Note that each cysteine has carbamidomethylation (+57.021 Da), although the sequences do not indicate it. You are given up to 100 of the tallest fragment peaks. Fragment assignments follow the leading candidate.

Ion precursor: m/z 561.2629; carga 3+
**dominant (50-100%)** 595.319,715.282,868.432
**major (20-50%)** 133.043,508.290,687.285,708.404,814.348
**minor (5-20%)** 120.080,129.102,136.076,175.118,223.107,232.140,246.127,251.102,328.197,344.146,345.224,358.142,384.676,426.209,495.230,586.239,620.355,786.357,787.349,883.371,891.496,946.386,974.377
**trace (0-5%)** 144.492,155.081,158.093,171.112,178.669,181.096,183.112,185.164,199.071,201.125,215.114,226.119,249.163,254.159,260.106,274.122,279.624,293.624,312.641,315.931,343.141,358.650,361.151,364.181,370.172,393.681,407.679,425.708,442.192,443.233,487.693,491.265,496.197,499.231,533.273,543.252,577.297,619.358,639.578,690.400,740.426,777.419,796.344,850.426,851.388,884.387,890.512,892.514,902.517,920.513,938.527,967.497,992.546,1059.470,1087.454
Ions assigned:
mz,ion
175.118,y1 +R
232.140,y2 +G
345.224,y3 +L
508.290,y4 +Y
595.319,y5 +S
708.404,y6 +I
868.432,y7 +C
967.497,y8 +V
254.159,b2 +RP
426.209,b4 +GD
586.239,b5 +C
293.624,b5(2+)
715.282,b6 +E
358.142,b6(2+)
814.348,b7 +V
407.679,b7(2+)
974.377,b8 +C
487.693,b8(2+)
1087.454,b9 +I
158.093,y1-NH3
215.114,y2-NH3
328.197,y3-NH3
491.265,y4-NH3
850.426,y7-H2O
796.344,b7-H2O
687.285,a6
786.357,a7
946.386,a8
1059.470,a9
155.081,int PG
171.112,int LG
183.112,int IS-H2O
201.125,int IS
223.107,int SY-CO
246.127,int CI-CO
251.102,int SY
260.106,int VC
274.122,int CI
343.141,int CIS-H2O
361.151,int CIS
133.043,imm. C(cam)
136.076,imm. Y
Best match: RPGDCEVCISYLGR [0.99]
Elemental formula: C69H112N22O23S2 | Calculated monoisotopic mass: 1680.7712 Da | Precursor mass error: -2.6 ppm | Bond coverage: 11 of 13 | Source protein: Mesencephalic astrocyte-derived neurotrophic factor (MANF, P55145) | Position in protein: 26-39 | Organism: Homo sapiens | Observed mass: 1680.767 Da

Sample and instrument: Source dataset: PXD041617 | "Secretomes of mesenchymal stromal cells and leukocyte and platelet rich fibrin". Organism(s): Homo sapiens. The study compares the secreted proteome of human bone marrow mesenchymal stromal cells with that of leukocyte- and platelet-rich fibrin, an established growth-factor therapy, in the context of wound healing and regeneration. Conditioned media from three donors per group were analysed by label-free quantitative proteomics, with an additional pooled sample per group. Conditions of this sample: material: L-PRF conditioned medium; extract: conditioned medium, 3 kDa ultrafiltration. Cleaved with trypsin. Recorded with HCD fragmentation (instrument: LTQ Orbitrap Elite).